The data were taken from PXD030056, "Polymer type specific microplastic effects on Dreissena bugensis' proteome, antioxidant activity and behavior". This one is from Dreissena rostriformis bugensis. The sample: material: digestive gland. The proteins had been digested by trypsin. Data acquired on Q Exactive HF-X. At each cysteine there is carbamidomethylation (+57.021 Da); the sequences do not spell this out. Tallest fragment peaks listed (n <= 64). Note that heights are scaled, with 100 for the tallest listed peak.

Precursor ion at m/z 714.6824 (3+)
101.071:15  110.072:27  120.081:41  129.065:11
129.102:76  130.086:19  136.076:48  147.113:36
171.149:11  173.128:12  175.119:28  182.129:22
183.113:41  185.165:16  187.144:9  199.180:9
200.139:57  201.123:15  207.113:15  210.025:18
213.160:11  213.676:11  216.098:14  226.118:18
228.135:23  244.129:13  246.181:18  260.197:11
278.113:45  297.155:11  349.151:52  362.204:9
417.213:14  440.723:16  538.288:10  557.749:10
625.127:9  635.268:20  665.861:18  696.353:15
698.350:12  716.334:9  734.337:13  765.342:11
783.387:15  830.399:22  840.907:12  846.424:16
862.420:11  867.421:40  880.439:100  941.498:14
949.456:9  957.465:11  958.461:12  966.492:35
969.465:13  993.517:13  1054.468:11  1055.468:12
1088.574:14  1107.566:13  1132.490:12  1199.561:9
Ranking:
* QVSFSDENKNLPSGTYEVK [0.99]
Calculated mass: 2141.0277 Da | Precursor mass error: -1.1 ppm | Share of listed intensity explained: 44% | Backbone bonds with an ion: 10 of 18 | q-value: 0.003 | Source protein: Translocon-associated protein subunit delta (DPMN_004582, A0A9D4MRZ3) | Protein positions: 88-106 | Peptide ends: one end was not made by the enzyme
Labelled peaks:
  101.07 a1
  120.08 immonium F
  129.10 y1-H2O
  130.09 y1-NH3
  136.08 immonium Y
  147.11 y1
  200.14 a2
  228.14 b2
  246.18 y2
  297.16 b3-H2O
  440.72 y8++
  538.29 y4
  635.27 int(PSGTYE)
  696.35 y6
  783.39 y7
  840.91 y15++
  862.42 y8-H2O
  880.44 y8
  993.52 y9
  1107.57 y10
  1132.49 b10-NH3